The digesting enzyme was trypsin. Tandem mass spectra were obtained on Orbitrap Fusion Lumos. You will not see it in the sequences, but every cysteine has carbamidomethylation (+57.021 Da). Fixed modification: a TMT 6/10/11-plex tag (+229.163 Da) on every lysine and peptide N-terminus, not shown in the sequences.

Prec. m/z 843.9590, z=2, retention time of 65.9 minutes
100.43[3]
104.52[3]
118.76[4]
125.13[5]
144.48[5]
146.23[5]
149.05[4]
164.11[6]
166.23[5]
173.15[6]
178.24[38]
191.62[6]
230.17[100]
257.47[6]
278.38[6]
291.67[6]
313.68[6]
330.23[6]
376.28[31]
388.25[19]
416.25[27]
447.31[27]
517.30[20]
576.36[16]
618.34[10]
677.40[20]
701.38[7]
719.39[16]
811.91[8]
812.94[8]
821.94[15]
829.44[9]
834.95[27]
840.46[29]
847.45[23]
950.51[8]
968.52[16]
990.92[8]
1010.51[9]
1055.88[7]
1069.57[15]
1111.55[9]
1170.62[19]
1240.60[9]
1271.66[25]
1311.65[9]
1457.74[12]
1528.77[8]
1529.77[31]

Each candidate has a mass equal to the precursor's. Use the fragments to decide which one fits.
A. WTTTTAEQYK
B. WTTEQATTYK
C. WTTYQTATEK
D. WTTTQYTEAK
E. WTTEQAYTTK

The answer is WTTTQYTEAK, option D.

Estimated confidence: very strong
Annotation: whole tag = 230.17 | y1 = 376.28 | a1 = 388.25 | b1 = 416.25 | y2 = 447.31 | b2 = 517.30 | y3 = 576.36 | b3 = 618.34 | y4 = 677.40 | b4-18 = 701.38 | b4 = 719.39 | b5-18 = 829.44 | precursor-18(2+) = 834.95 | y5 = 840.46 | b5 = 847.45 | y6-18 = 950.51 | y6 = 968.52 | b6 = 1010.51 | y7 = 1069.57 | b7 = 1111.55 | y8 = 1170.62 | b8 = 1240.60 | y9 = 1271.66 | b9 = 1311.65